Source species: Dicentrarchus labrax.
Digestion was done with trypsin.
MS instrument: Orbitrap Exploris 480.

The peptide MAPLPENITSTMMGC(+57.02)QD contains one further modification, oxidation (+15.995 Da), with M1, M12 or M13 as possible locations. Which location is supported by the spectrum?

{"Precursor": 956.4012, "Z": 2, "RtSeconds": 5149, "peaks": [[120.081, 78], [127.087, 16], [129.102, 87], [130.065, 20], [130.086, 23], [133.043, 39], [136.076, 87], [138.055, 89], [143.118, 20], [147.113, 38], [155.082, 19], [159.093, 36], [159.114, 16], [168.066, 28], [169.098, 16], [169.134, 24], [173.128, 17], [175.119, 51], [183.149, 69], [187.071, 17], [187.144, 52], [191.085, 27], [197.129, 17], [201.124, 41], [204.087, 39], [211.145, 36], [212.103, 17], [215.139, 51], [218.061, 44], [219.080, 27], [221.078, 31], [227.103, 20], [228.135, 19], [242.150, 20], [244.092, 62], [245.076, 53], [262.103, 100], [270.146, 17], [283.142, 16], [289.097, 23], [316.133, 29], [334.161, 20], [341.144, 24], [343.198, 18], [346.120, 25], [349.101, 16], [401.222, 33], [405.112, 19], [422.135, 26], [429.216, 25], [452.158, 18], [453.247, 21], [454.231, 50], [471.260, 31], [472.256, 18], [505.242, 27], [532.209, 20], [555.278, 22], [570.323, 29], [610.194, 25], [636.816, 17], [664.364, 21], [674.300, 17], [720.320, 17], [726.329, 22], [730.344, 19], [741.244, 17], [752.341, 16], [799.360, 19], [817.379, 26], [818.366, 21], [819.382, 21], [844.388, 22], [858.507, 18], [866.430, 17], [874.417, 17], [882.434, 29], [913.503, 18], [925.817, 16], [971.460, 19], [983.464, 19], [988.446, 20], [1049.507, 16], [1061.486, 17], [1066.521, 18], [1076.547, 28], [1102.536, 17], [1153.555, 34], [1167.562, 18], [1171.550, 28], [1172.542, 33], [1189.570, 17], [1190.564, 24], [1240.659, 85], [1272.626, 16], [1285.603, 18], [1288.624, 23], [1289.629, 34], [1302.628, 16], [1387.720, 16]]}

Placement on M1 fits b3 at 316.133, b8 at 882.434 and b11 at 1171.550; placement on M12 does not. Placement on M1 fits b3 at 316.133, b8 at 882.434 and b11 at 1171.550; placement on M13 does not. Site assignment: M1 (M(+15.99)APLPENITSTMMGC(+57.02)QD).

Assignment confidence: near certain, 99%
Ion assignments:
133.04  immonium C(cam)
155.08  b2-64
191.09  a2
219.08  b2
244.09  y2-18
245.08  y2-17
262.10  y2
316.13  b3
401.22  a4
405.11  y3-17
422.14  y3
429.22  b4
610.19  y5
741.24  y6
752.34  b7-17
882.43  b8
1153.56  b11-18
1171.55  b11
1285.60  b12-17
1302.63  b12